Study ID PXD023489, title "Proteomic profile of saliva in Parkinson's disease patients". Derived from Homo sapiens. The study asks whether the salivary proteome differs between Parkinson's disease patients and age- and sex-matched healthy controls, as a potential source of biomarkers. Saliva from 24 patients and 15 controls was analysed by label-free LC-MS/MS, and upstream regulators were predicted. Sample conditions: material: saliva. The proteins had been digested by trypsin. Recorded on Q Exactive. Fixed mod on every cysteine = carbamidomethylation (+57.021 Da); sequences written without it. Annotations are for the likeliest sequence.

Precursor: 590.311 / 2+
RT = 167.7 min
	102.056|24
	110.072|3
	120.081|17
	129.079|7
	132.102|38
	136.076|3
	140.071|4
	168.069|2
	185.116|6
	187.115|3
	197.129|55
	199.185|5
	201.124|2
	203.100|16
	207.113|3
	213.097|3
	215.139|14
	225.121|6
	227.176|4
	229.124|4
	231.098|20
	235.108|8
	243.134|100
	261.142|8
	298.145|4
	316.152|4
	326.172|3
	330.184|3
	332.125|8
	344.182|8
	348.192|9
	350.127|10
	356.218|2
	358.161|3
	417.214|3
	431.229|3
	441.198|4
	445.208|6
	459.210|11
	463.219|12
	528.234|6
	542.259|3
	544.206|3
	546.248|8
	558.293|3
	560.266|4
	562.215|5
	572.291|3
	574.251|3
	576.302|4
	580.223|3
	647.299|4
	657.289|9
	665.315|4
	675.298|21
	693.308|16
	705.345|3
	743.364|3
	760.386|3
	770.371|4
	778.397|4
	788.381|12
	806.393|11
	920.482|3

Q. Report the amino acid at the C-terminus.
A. L/I (leucine or isoleucine).

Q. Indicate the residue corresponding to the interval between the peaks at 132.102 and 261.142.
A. The gap is 129.040, which matches glutamate (E), residue mass 129.043.

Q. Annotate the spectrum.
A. y1 +I (132.102); y2 +E (261.142); b2 +TE (231.098); b3 +L (344.182); b4 +D (459.210); b5 +S (546.248); b6 +F (693.308); b7 +L (806.393); y2-H2O (243.134); y3-H2O (356.218); b3-H2O (326.172); b4-H2O (441.198); b5-H2O (528.234); b6-H2O (675.298); b7-H2O (788.381); a2 (203.100); a6 (665.315); a7 (778.397); int SF-CO (207.113); int LI (227.176); int SF (235.108); int LDS (316.152); int SFL-H2O (330.184); int SFL (348.192); int ELD (358.161); int LDSF (463.219); Imm-E (102.056); Imm-F (120.081)

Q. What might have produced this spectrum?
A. TELDSFLIEI
Match confidence: 99%
Lower-ranked matches: none close

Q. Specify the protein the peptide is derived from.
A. 6-phosphogluconate dehydrogenase, decarboxylating (PGD, P52209), residues 226 to 235.

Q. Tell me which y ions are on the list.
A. y1 and y2.

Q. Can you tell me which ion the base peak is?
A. You are looking at y2-H2O at m/z 243.134, which corresponds to the last 2 residues (EI), charge 1+ after loss of water.